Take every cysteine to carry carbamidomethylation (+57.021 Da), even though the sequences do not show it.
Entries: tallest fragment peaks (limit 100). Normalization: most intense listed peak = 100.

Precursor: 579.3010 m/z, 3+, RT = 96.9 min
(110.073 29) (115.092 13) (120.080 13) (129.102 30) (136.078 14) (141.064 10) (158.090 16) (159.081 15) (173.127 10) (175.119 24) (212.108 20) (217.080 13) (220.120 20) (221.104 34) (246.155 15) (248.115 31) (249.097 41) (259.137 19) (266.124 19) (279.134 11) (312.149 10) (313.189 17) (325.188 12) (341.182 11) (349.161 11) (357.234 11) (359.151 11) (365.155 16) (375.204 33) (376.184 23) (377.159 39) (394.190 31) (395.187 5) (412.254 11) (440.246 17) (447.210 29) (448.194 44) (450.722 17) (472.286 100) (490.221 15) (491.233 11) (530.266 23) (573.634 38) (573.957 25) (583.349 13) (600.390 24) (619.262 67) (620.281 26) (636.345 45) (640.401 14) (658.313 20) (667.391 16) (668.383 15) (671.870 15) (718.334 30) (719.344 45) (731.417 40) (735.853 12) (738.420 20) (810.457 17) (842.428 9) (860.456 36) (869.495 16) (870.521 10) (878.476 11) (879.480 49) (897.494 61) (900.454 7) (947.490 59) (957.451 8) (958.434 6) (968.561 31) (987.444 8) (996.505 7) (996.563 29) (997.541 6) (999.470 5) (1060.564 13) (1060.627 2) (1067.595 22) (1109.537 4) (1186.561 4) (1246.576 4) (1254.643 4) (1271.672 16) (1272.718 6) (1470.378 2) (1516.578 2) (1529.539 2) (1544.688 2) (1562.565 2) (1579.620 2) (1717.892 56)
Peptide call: QHQAPNISEMKPVTR
Match confidence: 99%
Molecular formula: C73H122N24O23S | Share of listed intensity explained: 41% | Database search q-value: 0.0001
Fragment matches: {"110.073": "immonium H", "158.090": "y1-NH3+", "175.119": "y1+", "248.115": "b2-H2O+", "249.097": "b2-NH3+", "259.137": "y2-NH3+", "266.124": "b2+", "325.188": "int. PNI", "377.159": "b3-NH3+", "394.190": "b3+", "447.210": "b4-H2O+", "448.194": "b4-NH3+", "472.286": "y4+", "573.634": "precursor-NH3+++", "583.349": "y5-NH3+", "600.390": "y5+", "636.345": "y11++", "658.313": "b6-H2O+", "671.870": "y12++", "731.417": "y6+", "860.456": "y7+", "947.490": "y8+", "1060.564": "y9+", "1246.576": "b11-H2O+", "1254.643": "y11-NH3+", "1271.672": "y11+"}

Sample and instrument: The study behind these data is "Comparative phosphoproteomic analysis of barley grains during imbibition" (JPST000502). Experimental condition: organism: Hordeum vulgare; strain: Golden Promise; material: embryo; extract: phosphopeptide enrichment (HAMMOC, titania). The peptides result from digestion with trypsin. Spectra were acquired on TripleTOF 5600.